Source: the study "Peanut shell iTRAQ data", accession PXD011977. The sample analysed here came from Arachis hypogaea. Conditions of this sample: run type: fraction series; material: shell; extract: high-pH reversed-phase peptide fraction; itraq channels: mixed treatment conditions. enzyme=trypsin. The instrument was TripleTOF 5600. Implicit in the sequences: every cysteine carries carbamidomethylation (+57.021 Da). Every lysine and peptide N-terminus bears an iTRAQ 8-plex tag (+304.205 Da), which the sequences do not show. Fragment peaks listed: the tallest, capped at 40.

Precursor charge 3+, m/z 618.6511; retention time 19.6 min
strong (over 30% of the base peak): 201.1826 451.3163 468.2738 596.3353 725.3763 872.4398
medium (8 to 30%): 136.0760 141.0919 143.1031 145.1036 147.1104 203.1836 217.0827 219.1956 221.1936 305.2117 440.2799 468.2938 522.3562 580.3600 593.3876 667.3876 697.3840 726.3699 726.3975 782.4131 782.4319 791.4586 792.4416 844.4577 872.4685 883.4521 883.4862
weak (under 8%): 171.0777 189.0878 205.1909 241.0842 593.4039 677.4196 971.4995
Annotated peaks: Y immonium = 136.08, int TD-CO = 189.09, int TD = 217.08, cleaved tag = 305.21, a1 = 440.28, y1 = 451.32, b1 = 468.27, y2 = 580.36, b2 = 596.34, y3 = 667.39, a3 = 697.38, b3 = 725.38, y4 = 782.41, b4 = 872.44, y5 = 883.45, b5 = 971.50
Match: YQEFVTDSEK
Est. probability: 0.99
PTMs: only the fixed ones
Elemental formula: C69[13C]14H128N18[15N]2O27
Theoretical neutral mass: 1852.9668 Da
Precursor mass error: -19.0 ppm
Matched intensity: 58%
Source protein: Uncharacterized protein (Ahy_A07g037359, A0A445CIH8)
Neutral mass: 1852.931 Da